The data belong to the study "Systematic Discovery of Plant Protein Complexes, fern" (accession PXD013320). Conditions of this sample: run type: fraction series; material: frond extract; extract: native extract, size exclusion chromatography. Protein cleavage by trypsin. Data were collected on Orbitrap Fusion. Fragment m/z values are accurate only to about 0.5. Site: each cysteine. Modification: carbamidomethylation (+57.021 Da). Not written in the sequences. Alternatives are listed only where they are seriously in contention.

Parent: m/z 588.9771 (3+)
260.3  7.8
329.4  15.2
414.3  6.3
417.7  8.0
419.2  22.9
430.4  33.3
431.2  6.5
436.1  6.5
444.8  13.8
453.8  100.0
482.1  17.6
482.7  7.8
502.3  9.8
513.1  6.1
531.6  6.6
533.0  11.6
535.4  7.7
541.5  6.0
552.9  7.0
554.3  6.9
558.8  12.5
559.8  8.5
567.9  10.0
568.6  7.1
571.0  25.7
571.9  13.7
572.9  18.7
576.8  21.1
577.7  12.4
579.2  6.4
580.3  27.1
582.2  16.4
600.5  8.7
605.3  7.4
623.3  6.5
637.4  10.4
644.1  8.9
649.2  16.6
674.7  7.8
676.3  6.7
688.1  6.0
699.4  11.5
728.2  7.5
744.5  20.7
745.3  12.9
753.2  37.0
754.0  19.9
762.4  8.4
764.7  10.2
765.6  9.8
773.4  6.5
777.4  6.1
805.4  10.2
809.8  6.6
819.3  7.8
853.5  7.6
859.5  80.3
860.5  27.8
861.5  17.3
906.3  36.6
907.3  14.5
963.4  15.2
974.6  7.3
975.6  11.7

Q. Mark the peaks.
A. 260.3 y2; 649.2 y5; 762.4 y6; 859.5 y7; 430.4 y7++; 974.6 y8; 805.4 y13++; 419.2 b3; 676.3 b5; 906.3 b7; 453.8 b7++; 558.8 b9++; 753.2 b12++; 809.8 b13++; 773.4 b6-H2O; 444.8 b7-H2O++; 502.3 y4 or b8++; 744.5 b12-H2O++ or y6-H2O; 860.5 y7 M+1; 907.3 b7 M+1

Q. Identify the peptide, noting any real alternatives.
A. RFDKEDDPLFLELK - 0.99

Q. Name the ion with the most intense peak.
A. Ion b7++ is the peak at m/z 453.8: the first 7 residues (RFDKEDD), charge 2+.

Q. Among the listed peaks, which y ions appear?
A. y2, y5, y6, y7, y8 and y13.

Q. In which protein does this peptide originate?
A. trans-cinnamate 4-monooxygenase (KP509_32G042900, A0A8T2QUB8), residues 201 to 214.

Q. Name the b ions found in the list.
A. b3, b5, b7, b9, b12 and b13.